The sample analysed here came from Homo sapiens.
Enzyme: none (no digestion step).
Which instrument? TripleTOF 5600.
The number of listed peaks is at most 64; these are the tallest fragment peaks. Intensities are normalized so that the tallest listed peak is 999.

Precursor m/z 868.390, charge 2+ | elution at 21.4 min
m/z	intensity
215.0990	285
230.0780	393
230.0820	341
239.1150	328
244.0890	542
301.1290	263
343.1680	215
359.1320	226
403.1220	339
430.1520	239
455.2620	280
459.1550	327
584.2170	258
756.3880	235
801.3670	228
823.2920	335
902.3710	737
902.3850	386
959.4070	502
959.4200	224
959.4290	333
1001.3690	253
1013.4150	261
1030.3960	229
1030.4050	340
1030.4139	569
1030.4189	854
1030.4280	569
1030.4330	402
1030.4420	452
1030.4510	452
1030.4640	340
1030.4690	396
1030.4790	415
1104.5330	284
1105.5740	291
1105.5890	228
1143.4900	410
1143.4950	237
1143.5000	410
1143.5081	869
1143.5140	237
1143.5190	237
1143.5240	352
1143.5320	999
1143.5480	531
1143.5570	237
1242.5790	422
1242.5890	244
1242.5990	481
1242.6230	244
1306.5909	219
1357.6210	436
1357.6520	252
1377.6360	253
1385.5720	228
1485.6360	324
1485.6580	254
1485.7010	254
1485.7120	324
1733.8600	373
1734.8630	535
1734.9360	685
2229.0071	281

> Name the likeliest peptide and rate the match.
- NDEAATHYGAIVDQMT (confident, 99%)

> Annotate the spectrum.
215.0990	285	none
230.0780	393	b_2
230.0820	341	none
239.1150	328	none
244.0890	542	none
301.1290	263	none
343.1680	215	internal VDQ
359.1320	226	b_3
403.1220	339	none
430.1520	239	b_4
455.2620	280	none
459.1550	327	none
584.2170	258	b_6-H2O
756.3880	235	none
801.3670	228	none
823.2920	335	none
902.3710	737	b_8
902.3850	386	none
959.4070	502	b_9
959.4200	224	none
959.4290	333	none
1001.3690	253	none
1013.4150	261	b_10-NH3
1030.3960	229	none
1030.4050	340	none
1030.4139	569	none
1030.4189	854	b_10
1030.4280	569	none
1030.4330	402	none
1030.4420	452	none
1030.4510	452	none
1030.4640	340	none
1030.4690	396	none
1030.4790	415	none
1104.5330	284	none
1105.5740	291	none
1105.5890	228	none
1143.4900	410	none
1143.4950	237	none
1143.5000	410	none
1143.5081	869	b_11
1143.5140	237	none
1143.5190	237	none
1143.5240	352	none
1143.5320	999	none
1143.5480	531	none
1143.5570	237	none
1242.5790	422	b_12
1242.5890	244	none
1242.5990	481	none
1242.6230	244	none
1306.5909	219	y_12
1357.6210	436	b_13
1357.6520	252	none
1377.6360	253	y_13
1385.5720	228	none
1485.6360	324	none
1485.6580	254	b_14
1485.7010	254	none
1485.7120	324	none
1733.8600	373	none
1734.8630	535	none
1734.9360	685	none
2229.0071	281	none